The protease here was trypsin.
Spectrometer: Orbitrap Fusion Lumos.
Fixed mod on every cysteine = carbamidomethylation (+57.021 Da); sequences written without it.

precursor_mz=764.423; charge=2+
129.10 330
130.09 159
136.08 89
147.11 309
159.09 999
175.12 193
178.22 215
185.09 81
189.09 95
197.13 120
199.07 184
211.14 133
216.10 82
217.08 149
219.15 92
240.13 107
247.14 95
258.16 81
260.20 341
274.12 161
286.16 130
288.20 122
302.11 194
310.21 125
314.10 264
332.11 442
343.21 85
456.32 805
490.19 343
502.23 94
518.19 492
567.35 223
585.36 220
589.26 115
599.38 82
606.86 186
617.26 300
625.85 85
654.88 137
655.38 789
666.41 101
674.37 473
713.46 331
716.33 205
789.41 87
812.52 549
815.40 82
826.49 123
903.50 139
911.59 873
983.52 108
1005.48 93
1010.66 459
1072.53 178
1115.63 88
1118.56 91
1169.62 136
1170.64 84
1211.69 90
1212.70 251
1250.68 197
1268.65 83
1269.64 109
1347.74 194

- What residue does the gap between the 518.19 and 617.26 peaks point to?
  With a residue mass of 99.07, valine (V) matches the gap of 99.07.

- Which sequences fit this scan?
  DTDWVVVKEPVIK (prob. 0.99)

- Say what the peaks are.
  129.10: y1-H2O | 130.09: y1-NH3 | 147.11: y1 | 159.09: immonium W | 189.09: a2 | 197.13: internal PV | 199.07: b2-H2O | 217.08: b2 | 258.16: internal WV-CO | 260.20: y2 | 274.12: internal DW-CO | 286.16: internal WV | 302.11: internal DW | 310.21: internal PVI | 314.10: b3-H2O | 332.11: b3 | 456.32: y4 | 490.19: a4 | 502.23: internal TDWV | 518.19: b4 | 567.35: y5-H2O | 585.36: y5 | 589.26: a5 | 617.26: b5 | 713.46: y6 | 716.33: b6 | 812.52: y7 | 815.40: b7 | 911.59: y8 | 1010.66: y9 | 1072.53: b9 | 1268.65: b11

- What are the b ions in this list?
  b2, b3, b4, b5, b6, b7, b9 and b11.